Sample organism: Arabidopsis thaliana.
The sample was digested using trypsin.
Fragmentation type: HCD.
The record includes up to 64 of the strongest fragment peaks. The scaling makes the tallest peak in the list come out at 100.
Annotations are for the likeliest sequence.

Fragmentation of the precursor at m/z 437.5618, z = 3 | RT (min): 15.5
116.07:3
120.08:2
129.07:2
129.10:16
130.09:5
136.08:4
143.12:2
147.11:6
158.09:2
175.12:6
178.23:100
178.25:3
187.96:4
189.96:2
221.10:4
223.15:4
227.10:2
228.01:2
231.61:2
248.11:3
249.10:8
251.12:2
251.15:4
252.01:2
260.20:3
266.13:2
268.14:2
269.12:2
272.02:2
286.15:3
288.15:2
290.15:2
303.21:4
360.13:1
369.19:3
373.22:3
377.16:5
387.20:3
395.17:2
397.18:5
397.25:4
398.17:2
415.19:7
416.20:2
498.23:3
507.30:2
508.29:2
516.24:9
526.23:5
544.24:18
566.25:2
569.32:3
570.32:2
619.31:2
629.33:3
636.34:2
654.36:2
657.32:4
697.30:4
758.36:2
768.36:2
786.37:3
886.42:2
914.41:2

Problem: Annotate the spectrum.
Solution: [(544.24, "b4+"), (129.10, "y1-H2O+"), (516.24, "a4+"), (415.19, "b3+"), (147.11, "y1+"), (377.16, "EQH-H2O internal"), (130.09, "y1-NH3+"), (526.23, "b4-H2O+"), (397.18, "b3-H2O+"), (657.32, "b5+"), (397.25, "y3+"), (286.15, "b2+"), (786.37, "b6+"), (260.20, "y2+"), (387.20, "a3+"), (629.33, "a5+"), (395.17, "EQH internal"), (654.36, "y5+"), (269.12, "b2-NH3+"), (268.14, "b2-H2O+"), (636.34, "y5-H2O+"), (507.30, "y4-H2O+"), (508.29, "y4-NH3+"), (914.41, "b7+"), (398.17, "b3-NH3+"), (768.36, "b6-H2O+")]

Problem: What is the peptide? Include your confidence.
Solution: EREELEQHLK, 99%

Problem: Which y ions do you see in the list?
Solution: y1, y2, y3 and y5.

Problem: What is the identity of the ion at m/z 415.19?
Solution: The ion b3+ gives the peak at m/z 415.19; it corresponds to the first 3 residues (ERE), charge 1+.